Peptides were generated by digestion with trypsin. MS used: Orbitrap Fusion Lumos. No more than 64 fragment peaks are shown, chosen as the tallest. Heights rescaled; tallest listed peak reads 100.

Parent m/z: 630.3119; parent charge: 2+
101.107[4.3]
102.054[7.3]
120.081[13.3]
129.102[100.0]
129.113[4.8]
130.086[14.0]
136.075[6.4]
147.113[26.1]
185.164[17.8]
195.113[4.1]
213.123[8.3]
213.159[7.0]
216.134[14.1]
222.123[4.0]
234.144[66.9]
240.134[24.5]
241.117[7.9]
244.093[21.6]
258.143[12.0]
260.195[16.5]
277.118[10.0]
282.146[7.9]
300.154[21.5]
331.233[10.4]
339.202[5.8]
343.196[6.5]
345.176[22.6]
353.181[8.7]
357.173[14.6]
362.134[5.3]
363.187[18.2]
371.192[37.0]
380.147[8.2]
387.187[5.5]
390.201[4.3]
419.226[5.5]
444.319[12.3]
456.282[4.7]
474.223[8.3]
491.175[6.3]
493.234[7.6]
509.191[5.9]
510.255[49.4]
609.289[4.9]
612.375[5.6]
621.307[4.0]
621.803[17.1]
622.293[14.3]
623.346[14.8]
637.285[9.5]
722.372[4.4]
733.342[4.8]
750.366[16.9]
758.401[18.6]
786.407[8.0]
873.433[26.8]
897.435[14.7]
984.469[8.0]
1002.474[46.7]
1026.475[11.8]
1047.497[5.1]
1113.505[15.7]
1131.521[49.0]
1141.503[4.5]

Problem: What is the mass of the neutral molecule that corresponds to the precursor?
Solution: 1258.609 Da, the result of (m/z minus 1.00728) times 2.

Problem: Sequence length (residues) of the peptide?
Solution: 10 residues.

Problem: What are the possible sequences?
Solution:
  KEESYIFESK	very high

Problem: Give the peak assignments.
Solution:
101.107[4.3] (a_1)
102.054[7.3] (imm(E))
120.081[13.3] (imm(F))
129.102[100.0] (y_1-18)
129.113[4.8] (unassigned)
130.086[14.0] (y_1-17)
136.075[6.4] (imm(Y))
147.113[26.1] (y_1)
185.164[17.8] (unassigned)
195.113[4.1] (unassigned)
213.123[8.3] (unassigned)
213.159[7.0] (unassigned)
216.134[14.1] (y_2-18)
222.123[4.0] (unassigned)
234.144[66.9] (y_2)
240.134[24.5] (b_2-18)
241.117[7.9] (b_2-17)
244.093[21.6] (unassigned)
258.143[12.0] (b_2)
260.195[16.5] (unassigned)
277.118[10.0] (internal FE)
282.146[7.9] (unassigned)
300.154[21.5] (unassigned)
331.233[10.4] (unassigned)
339.202[5.8] (unassigned)
343.196[6.5] (unassigned)
345.176[22.6] (y_3-18)
353.181[8.7] (unassigned)
357.173[14.6] (unassigned)
362.134[5.3] (internal ESY-18)
363.187[18.2] (y_3)
371.192[37.0] (unassigned)
380.147[8.2] (internal ESY)
387.187[5.5] (b_3)
390.201[4.3] (internal IFE)
419.226[5.5] (unassigned)
444.319[12.3] (unassigned)
456.282[4.7] (unassigned)
474.223[8.3] (b_4)
491.175[6.3] (unassigned)
493.234[7.6] (y_4-17)
509.191[5.9] (internal EESY)
510.255[49.4] (y_4)
609.289[4.9] (a_5)
612.375[5.6] (unassigned)
621.307[4.0] (precursor-18^2)
621.803[17.1] (precursor-17^2)
622.293[14.3] (unassigned)
623.346[14.8] (y_5)
637.285[9.5] (b_5)
722.372[4.4] (a_6)
733.342[4.8] (b_6-17)
750.366[16.9] (b_6)
758.401[18.6] (unassigned)
786.407[8.0] (y_6)
873.433[26.8] (y_7)
897.435[14.7] (b_7)
984.469[8.0] (y_8-18)
1002.474[46.7] (y_8)
1026.475[11.8] (b_8)
1047.497[5.1] (unassigned)
1113.505[15.7] (b_9)
1131.521[49.0] (y_9)
1141.503[4.5] (unassigned)

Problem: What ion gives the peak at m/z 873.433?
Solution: m/z 873.433 is labelled y_7, which refers to the last 7 residues (SYIFESK), charge 1+.

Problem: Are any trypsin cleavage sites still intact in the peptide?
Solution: Cleavage was missed after K1, for a total of 1.

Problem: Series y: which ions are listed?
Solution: y1, y2, y3, y4, y5, y6, y7, y8 and y9.

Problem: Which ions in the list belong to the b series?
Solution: b2, b3, b4, b5, b6, b7, b8 and b9.